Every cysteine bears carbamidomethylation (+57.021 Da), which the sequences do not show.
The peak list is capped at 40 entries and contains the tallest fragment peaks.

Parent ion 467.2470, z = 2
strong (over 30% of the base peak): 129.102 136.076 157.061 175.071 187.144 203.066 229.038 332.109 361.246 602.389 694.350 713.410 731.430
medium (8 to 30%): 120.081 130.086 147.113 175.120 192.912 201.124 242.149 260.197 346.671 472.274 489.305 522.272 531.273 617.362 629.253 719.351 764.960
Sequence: SDELQTIK
Assignment confidence: 99%
Alternative assignments: nothing close
Formula: C39H68N10O16
Calculated mass: 932.4815 Da
Error: -2.2 ppm
Intensity explained: 54%
Backbone bonds with an ion: 6 of 7
From protein: RNA-binding Raly-like protein (RALYL, Q86SE5)
Protein positions: 193-200
Organism: Homo sapiens
Neutral mass: 932.479 Da
Assigned peaks: 129.102 y(1)-H2O, 130.086 y(1)-NH3, 147.113 y(1), 175.071 a(2), 203.066 b(2), 242.149 internal-LQ, 260.197 y(2), 332.109 b(3), 361.246 y(3), 472.274 y(4)-NH3, 489.305 y(4), 602.389 y(5), 731.430 y(6)

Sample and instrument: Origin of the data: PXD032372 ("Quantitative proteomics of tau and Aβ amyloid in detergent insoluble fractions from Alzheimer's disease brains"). The sample was taken from Homo sapiens. Sample conditions: material: frontal cortex; clinical group: Alzheimer's disease. Digestion protease: trypsin. Instrument and fragmentation method: Orbitrap Eclipse, HCD.